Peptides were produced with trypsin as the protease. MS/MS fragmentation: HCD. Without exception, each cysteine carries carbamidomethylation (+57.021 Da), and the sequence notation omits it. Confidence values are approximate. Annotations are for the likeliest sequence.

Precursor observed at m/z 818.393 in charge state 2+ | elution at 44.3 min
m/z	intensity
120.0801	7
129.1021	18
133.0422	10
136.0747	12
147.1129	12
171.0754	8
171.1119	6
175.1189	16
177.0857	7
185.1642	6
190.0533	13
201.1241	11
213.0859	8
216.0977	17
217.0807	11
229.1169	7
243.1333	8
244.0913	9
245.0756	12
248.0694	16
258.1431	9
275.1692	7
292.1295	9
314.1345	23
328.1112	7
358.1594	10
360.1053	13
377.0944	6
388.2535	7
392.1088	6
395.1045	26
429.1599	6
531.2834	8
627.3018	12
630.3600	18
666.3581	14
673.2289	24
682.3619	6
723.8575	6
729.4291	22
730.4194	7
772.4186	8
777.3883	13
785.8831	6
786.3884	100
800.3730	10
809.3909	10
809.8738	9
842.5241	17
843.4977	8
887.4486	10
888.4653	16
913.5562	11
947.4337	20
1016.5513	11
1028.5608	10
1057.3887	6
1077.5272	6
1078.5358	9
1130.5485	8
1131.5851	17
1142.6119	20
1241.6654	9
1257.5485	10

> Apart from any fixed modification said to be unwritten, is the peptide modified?
Yes. The peptide carries the following: oxidation on M3.

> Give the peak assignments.
y1-H2O = 129.1021, a1 = 133.0422, y1 = 147.1129, b2 = 248.0694, y2-NH3 = 258.1431, y2 = 275.1692, b3-H2O = 377.0944, y3 = 388.2535, b3 = 395.1045, y5 = 630.3600, y6 = 729.4291, parent-H2O²⁺ = 809.3909, parent-NH3²⁺ = 809.8738, y7 = 842.5241, y8 = 913.5562, y9 = 1028.5608, y10 = 1142.6119, y11 = 1241.6654

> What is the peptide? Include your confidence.
CSM[Oxidation]VNDAIVNQIQK
Estimated probability: 0.99
Could also be: none in contention

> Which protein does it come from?
Uncharacterized protein (AWC38_SpisGene10845, A0A2B4S7Z4), residues 36 to 49.